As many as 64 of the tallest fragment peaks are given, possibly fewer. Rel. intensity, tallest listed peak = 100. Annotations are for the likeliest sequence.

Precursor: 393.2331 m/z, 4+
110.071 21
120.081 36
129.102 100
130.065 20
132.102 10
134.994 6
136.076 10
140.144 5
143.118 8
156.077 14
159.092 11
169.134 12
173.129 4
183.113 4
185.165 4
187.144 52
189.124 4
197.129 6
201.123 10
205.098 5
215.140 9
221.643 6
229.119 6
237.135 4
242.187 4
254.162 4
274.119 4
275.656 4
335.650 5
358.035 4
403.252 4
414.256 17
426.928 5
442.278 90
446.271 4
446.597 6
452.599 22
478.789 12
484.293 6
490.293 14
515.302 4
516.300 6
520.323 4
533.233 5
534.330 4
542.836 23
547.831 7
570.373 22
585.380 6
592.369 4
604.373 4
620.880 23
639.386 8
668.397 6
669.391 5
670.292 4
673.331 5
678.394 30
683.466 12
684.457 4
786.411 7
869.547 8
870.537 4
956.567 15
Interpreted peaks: y2 (189.124), y4 (442.278), y4 2+ (221.643), y5 (570.373), y7 (869.547), y8 (956.567), y8 2+ (478.789), y9 2+ (542.836), y10 2+ (592.369), y11 2+ (620.880), y11 3+ (414.256), y12 2+ (678.394), y12 3+ (452.599), y13 3+ (490.293), b2 (215.140), y12-H2O 2+ (669.391), b2-H2O (197.129), a2 (187.144), int LD-CO (201.123), int LD (229.119), int LK (242.187), int PR (254.162), int SW (274.119), int KSWL (515.302), immonium W (159.092)
Top candidate: TLDGVKSWLKPRLG - 99%
Intensity explained: 51%; Backbone bonds with an ion: 10 of 13; Source protein: ATP-citrate synthase (ACLY, P53396); Species: Homo sapiens; Residues whose order the peaks leave open: W8-L9, P11-R12, L13-G14

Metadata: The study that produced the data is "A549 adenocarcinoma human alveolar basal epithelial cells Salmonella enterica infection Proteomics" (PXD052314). Species in the dataset: Escherichia coli and Homo sapiens. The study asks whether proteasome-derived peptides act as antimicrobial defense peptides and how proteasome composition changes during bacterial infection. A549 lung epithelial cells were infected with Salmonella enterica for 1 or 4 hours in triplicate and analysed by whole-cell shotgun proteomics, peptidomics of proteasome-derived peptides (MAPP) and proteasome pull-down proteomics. Experimental condition: strain: A549; material: cells. Note that the peptides were measured with no protease digestion. How were the spectra acquired? On Orbitrap Exploris 480, using HCD.